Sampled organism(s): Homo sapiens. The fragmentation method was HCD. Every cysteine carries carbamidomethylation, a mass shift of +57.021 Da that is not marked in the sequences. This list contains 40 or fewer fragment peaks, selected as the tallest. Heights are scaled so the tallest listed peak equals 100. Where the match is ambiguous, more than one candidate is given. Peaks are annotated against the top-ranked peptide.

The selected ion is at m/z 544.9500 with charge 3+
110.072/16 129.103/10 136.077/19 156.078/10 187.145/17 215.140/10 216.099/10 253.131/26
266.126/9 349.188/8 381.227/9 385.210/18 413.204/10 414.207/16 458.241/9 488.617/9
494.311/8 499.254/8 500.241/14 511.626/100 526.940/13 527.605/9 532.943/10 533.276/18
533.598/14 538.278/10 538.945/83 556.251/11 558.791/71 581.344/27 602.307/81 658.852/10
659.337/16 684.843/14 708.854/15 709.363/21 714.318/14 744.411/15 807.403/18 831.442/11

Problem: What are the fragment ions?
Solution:
ion	m/z
precursor-H2O+++	538.95
y11++	602.31
y10++	558.79
y5+	581.34
y2+	253.13
imm(Y)	136.08
int ISPS	385.21
int TI-CO	187.15
imm(H)	110.07
y6+	744.41
b5-NH3+	500.24
y7+	831.44
int TI	215.14
b4-NH3+	413.20
y12++	658.85
b2+	216.10
y1+	156.08
y3+	381.23
y4+	494.31
b5-H2O+	499.25

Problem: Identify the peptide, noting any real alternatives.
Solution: QSTISPSTSYSLKPH, confident, 99%

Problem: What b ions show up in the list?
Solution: b2.

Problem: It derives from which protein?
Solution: MAX gene-associated protein (MGA, Q8IWI9), residues 875 to 889.